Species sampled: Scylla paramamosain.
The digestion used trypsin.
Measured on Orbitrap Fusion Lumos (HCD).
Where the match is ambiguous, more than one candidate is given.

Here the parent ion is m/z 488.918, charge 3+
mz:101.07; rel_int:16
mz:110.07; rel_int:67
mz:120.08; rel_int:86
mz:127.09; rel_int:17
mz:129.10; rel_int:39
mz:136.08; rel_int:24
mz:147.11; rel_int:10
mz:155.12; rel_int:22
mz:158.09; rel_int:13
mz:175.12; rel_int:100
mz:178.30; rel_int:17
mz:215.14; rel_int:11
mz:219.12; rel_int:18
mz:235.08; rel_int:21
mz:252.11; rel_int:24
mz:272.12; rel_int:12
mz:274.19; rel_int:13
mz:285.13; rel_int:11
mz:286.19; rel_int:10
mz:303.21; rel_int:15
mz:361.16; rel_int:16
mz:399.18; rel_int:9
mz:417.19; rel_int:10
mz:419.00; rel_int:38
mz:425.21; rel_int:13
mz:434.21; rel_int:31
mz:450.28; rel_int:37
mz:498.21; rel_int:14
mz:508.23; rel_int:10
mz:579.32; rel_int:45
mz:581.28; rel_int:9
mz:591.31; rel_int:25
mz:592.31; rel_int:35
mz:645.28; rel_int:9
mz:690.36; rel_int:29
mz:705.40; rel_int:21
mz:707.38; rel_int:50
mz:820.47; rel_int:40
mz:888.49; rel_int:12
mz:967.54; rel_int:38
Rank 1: M(ox)VNHFLQEFKR [0.99]
Calculated mass: 1463.7344 Da | Matched intensity: 65% | Backbone bonds with an ion: 7 of 10 | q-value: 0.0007 | Neutral mass: 1463.732 Da
Marked peaks: y1 175.12, imm. F 120.08, imm. H 110.07, y5 707.38, y4 579.32, y6 820.47, y7 967.54, y3 450.28, b4-CH4SO 434.21, y5-NH3 690.36, int NH 252.11, a2 219.12, imm. Q 101.07, y2 303.21, b4 498.21, y1-NH3 158.09, int HF 285.13, y2-NH3 286.19, b5 645.28, b5-CH4SO 581.28, int NHF 399.18